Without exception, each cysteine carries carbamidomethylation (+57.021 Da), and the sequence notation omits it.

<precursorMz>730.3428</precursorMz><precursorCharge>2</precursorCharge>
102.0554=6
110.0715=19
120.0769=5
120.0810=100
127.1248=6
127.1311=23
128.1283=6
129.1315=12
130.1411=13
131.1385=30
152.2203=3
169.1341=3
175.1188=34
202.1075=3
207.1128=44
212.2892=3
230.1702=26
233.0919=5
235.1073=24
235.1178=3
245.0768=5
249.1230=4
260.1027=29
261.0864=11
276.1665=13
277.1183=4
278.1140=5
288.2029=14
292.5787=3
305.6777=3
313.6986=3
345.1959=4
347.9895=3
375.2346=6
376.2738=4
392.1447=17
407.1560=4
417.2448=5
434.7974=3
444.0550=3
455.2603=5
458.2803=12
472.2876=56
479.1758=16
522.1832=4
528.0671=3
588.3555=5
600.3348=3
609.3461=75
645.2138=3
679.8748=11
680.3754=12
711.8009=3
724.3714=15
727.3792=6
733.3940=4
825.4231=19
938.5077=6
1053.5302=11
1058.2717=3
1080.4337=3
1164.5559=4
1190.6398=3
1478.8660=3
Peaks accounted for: 102.06 = imm E; 110.07 = imm H; 120.08 = imm F; 175.12 = y1; 235.12 = int HP; 245.08 = int ED; 249.12 = int FE-CO; 260.10 = b2-H2O; 276.17 = y2; 277.12 = int FE; 278.11 = b2; 375.23 = y3; 392.14 = int FED; 407.16 = b3; 455.26 = y4-NH3; 472.29 = y4; 522.18 = b4; 609.35 = y5; 724.37 = y6; 825.42 = y7; 938.51 = y8; 1053.53 = y9; 1164.56 = y10-H2O
Best candidate: (+43.01)-SFEDLTDHPVTR (confident, 99%)
Molecular formula: C62H94N18O23
Explained intensity: 56%
Bonds covered: 10 of 11
From protein: Disintegrin and metalloproteinase domain-containing protein 17 (ADAM17, P78536)
Residues: 791-802
Species: Homo sapiens
Stretches of unproven order: S1-F2

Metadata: Derived from Homo sapiens. Human lung cancer cell line U1810 was transfected with a miR-372-3p mimic (AAGUGC seed motif) or a control siRNA, in biological triplicate. Proteome changes were measured by TMT-10plex labelling with HiRIEF fractionation to find targets of AAGUGC-microRNAs. FASP tryptic digestion, TMT-10plex labelling, pooled and separated by HiRIEF isoelectric focusing (IPG strips), fractions run on nano C18 LC with Q Exactive, HCD MS/MS top 5. The sample: strain: U1810; material: lung cancer cell line cells; time: 32 h after transfection; method: TMT-10plex, HiRIEF, Q Exactive. The protease used was trypsin. The peptide ions were fragmented by HCD.